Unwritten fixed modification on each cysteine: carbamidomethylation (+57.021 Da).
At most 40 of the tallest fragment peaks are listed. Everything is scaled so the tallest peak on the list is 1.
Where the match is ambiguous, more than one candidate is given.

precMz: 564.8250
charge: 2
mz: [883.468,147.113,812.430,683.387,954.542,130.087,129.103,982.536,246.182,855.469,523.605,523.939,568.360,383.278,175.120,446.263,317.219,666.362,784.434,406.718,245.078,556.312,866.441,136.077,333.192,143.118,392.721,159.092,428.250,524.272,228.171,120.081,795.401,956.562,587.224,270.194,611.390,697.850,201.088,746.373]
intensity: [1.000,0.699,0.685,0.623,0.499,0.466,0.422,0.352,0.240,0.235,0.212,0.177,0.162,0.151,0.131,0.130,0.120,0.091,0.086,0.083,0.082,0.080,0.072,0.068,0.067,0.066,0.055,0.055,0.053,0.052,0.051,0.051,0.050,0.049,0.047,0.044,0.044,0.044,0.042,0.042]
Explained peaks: b8 883.468, y1 147.113, b7 812.430, b6 683.387, a9 954.542, y1-NH3 130.087, y1-H2O 129.103, b9 982.536, y2 246.182, a8 855.469, b5 568.360, b3 383.278, y4 446.263, y3 317.219, b6-NH3 666.362, a7 784.434, b7^2 406.718, int. DE 245.078, p-NH3^2 556.312, b8-NH3 866.441, b6-H2O^2 333.192, y4-H2O 428.250, y2-H2O 228.171, b7-NH3 795.401, b2 270.194, int. EA 201.088, y7 746.373
Top hit: RIIGQDEAVK (99%)
PTMs: none; Chemical formula: C48H85N15O16; Matched intensity: 86%; Organism: Arabidopsis thaliana; Measured neutral mass: 1127.635 Da

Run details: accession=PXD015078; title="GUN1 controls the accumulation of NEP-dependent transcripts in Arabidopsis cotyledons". The sample was taken from Arabidopsis thaliana. Conditions of this sample: strain: Col-0; genotype: wild type; material: seedlings (cotyledons); treatment: none (no lincomycin); time: 6 days after sowing; extract: soluble protein fraction. Proteins were subjected to digestion with trypsin. Spectrometer: Q Exactive.